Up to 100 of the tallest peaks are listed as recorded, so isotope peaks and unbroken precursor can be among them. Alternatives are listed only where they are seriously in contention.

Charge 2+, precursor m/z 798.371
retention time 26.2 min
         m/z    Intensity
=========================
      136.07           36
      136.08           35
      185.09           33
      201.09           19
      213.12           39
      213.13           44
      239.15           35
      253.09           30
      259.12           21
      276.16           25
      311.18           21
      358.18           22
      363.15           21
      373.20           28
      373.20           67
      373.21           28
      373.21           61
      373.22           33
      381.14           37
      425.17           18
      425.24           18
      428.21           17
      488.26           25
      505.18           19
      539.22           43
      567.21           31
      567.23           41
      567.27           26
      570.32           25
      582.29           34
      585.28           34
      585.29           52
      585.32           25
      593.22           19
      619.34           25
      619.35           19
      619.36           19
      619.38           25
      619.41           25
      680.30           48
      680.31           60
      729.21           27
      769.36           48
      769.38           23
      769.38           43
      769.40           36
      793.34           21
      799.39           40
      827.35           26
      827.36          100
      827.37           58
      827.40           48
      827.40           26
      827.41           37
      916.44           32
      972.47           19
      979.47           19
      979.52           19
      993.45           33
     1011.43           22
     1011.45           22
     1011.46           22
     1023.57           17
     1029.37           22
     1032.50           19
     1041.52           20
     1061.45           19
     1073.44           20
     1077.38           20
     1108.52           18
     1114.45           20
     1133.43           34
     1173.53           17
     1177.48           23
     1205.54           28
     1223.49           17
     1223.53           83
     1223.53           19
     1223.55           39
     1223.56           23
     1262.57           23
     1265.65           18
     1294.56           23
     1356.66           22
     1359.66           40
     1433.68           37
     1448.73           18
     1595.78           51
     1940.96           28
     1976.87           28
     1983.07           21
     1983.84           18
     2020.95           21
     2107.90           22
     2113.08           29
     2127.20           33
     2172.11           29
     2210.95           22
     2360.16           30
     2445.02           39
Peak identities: 276.16 y3 +SGL | 373.21 y4 +P | 585.29 y6 +PD | 769.38 y8 +PS | 916.44 y9 +F | 381.14 b3 +DHQ | 567.21 b5 +GE | 680.30 b6 +L | 827.37 b7 +F | 1011.46 b9 +PS | 1108.52 b10 +P | 1223.53 b11 +D | 363.15 b3-18 | 993.45 b9-18 | 1205.54 b11-18 | 539.22 a5
Top candidate: DHQGELFPSPDPSGL
How sure: 0.99
Could also be: none close
Chemical formula: C70H102N18O25
Intensity explained: 17%
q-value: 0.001
Protein: Rho GTPase-activating protein 1 (ARHGAP1, Q07960)
Organism: Homo sapiens
Measured neutral mass: 1594.727 Da
Stretches of unproven order: D1-Q3, G4-E5, P8-S9, S13-L15

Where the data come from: The sample was prepared from Homo sapiens. No digest: the peptides were measured without adding a protease. Measured on TripleTOF 5600.